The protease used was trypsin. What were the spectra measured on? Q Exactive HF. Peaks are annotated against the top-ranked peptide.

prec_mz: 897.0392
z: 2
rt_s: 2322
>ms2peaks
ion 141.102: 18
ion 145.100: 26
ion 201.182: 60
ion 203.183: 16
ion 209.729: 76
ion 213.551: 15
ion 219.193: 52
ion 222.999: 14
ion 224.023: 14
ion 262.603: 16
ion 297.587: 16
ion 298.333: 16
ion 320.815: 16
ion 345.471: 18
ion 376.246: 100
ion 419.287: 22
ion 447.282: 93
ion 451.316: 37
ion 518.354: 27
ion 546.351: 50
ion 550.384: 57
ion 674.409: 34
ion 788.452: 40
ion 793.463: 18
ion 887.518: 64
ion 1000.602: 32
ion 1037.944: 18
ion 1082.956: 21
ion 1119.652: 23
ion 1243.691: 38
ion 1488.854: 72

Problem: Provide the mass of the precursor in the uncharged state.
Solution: 1792.064 Da = 2 × (m/z − 1.00728).

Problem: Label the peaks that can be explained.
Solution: b1 (376.246), a2 (419.287), b2 (447.282), y1 (451.316), a3 (518.354), b3 (546.351), y2 (550.384), b4 (674.409), b6 (788.452), y5 (793.463), b7 (887.518), b8 (1000.602), y9 (1119.652), b11 (1243.691)

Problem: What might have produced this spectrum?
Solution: (+304.21)-AAVQGGVLAGDVK(+304.21), 99%